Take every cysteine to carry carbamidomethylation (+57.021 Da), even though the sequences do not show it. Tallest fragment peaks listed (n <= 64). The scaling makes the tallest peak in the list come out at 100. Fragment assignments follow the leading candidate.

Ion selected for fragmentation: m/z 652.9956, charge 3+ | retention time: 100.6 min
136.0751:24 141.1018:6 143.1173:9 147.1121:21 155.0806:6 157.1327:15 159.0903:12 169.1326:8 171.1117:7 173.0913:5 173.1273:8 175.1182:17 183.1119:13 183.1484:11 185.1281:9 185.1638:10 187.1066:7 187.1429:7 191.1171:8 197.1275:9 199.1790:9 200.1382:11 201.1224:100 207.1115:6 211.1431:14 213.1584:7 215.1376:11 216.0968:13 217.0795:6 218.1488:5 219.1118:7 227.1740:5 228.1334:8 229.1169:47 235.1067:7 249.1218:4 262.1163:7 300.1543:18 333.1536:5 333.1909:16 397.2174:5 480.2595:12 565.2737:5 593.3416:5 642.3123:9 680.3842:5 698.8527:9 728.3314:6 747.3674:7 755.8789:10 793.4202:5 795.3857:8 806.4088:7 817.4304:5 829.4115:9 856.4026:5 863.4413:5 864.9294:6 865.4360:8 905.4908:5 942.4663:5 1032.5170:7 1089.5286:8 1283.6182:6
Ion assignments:
201.12: a2
229.12: b2
147.11: y1
300.15: b3
333.19: y2
157.13: int. LA-CO
216.10: int. TN
480.26: y3
159.09: imm W
200.14: int. NL-CO
755.88: y13 2+
829.41: y14 2+
143.12: int. LG-CO
642.31: y11 2+
185.13: int. LA
698.85: y12 2+
191.12: int. AF-CO
228.13: int. NL
865.44: y15 2+ M+1
262.12: int. FN
1032.52: y8
747.37: y13-NH3 2+
171.11: int. LG
219.11: int. AF
1283.62: y11
864.93: y15 2+
817.43: y6
593.34: y4
333.15: int. AFN
Sequence: N(+0.98)LAFNLGGHTNHSIFWK (prob. 90%)
Modifications: deamidation on N1
Chemical formula: C91H129N25O24
Matched intensity: 60%
Bond coverage: 11 of 16
Precursor neutral mass: 1955.965 Da
Residues the ladder does not order: N1-L2, G7-H9, T10-N11, H12-S13

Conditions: Enzymatic digestion was performed using trypsin. Instrument: Q Exactive Plus, HCD.